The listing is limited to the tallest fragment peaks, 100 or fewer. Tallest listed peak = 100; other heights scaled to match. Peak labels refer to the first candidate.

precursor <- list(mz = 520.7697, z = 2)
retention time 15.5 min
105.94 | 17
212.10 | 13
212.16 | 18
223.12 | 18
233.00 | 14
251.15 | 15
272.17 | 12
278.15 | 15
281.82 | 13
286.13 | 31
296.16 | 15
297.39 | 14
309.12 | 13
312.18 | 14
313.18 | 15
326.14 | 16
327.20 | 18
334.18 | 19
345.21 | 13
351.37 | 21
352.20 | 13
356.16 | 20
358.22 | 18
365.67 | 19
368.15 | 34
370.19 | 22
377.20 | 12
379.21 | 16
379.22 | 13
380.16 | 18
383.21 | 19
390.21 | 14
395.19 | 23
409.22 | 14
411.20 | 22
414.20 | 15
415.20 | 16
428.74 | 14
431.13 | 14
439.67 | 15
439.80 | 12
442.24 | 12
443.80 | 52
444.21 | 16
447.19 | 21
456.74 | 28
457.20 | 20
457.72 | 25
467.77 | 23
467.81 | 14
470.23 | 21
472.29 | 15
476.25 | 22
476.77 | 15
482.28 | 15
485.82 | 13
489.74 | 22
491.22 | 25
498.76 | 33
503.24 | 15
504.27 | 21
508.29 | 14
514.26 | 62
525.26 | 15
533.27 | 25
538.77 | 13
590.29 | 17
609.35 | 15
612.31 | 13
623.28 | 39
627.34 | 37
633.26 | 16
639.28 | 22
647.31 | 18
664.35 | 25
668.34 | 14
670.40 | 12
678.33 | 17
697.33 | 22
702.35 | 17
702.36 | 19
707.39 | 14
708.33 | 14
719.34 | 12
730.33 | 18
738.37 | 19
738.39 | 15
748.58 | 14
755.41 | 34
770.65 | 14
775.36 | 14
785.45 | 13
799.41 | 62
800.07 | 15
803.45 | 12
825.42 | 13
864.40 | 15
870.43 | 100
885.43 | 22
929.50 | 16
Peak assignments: 286.13 -> b2, 377.20 -> y3, 414.20 -> b3, 514.26 -> y4, 609.35 -> y5-H2O, 627.34 -> y5, 647.31 -> b5-NH3, 664.35 -> b5, 738.37 -> y6-NH3, 755.41 -> y6, 775.36 -> b6-H2O, 870.43 -> y7
Assignment: [Carbamidomethyl]-LDQIHETK [probable]
PTMs: carbamidomethylation on the N-terminus; Precursor error: -4.8 ppm; Intensity explained: 19%; Bond coverage: 5 of 7; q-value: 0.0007; Protein: Rab-like protein 3 (RABL3, Q5HYI8); Protein's organism: Homo sapiens; Neutral mass: 1039.525 Da

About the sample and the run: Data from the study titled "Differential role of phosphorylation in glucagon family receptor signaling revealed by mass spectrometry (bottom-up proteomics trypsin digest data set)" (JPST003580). Source organism: Homo sapiens. Sample details: strain: FreeStyle 293-F; material: cells; treatment: biotinylated GCGR agonist; dose: 1 µM; time: 10 min. Peptides were generated by digestion with trypsin.